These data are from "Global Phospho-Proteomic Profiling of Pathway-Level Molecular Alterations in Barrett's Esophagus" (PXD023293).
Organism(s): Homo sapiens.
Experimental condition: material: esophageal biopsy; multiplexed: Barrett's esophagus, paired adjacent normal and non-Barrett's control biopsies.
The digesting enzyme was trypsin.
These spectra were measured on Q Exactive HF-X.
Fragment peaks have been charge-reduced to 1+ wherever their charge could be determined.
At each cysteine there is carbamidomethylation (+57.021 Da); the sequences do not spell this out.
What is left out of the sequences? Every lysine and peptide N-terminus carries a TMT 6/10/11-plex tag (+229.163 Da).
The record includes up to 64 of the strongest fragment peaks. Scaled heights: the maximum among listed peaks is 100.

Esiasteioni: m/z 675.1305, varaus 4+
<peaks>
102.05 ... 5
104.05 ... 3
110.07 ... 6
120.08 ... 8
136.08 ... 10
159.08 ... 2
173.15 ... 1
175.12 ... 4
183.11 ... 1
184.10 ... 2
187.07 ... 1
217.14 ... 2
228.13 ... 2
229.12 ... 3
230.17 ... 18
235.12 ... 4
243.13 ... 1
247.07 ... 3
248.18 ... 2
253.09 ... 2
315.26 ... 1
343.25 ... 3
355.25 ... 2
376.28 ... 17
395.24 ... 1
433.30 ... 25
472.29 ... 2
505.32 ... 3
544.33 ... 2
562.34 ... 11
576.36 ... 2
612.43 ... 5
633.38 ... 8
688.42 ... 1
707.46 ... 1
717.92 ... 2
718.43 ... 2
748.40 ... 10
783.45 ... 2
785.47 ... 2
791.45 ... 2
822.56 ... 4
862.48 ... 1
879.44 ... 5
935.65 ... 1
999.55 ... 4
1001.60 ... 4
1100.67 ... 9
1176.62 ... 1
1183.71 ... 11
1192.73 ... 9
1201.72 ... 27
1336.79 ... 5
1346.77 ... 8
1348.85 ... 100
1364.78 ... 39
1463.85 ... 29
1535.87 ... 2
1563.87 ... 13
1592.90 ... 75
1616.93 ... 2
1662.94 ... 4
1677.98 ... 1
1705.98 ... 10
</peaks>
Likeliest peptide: EKVGEVTYVELLMDAEGK (99%)
PTMs: only the fixed ones
Theoretical neutral mass: 2696.4915 Da
Share of listed intensity explained: 62%
Bond coverage: 13 of 17
From protein: Heterogeneous nuclear ribonucleoprotein M (HNRNPM, P52272)
Residues: 93-110
Taxon: Homo sapiens
Measured neutral mass: 2696.493 Da
Labelled peaks:
- imm E, 102.05
- imm M, 104.05
- imm Y, 136.08
- int. GE-CO, 159.08
- int. GE, 187.07
- int. EV, 229.12
- whole tag, 230.17
- int. EL, 243.13
- int. MD, 247.07
- y1, 376.28
- y2, 433.30
- y3-H2O, 544.33
- y3, 562.34
- y4, 633.38
- y5, 748.40
- y6, 879.44
- b5, 1001.60
- b6, 1100.67
- b7-H2O, 1183.71
- b7, 1201.72
- a8, 1336.79
- b8-H2O, 1346.77
- b8, 1364.78
- b9, 1463.85
- b10, 1592.90
- a11, 1677.98
- b11, 1705.98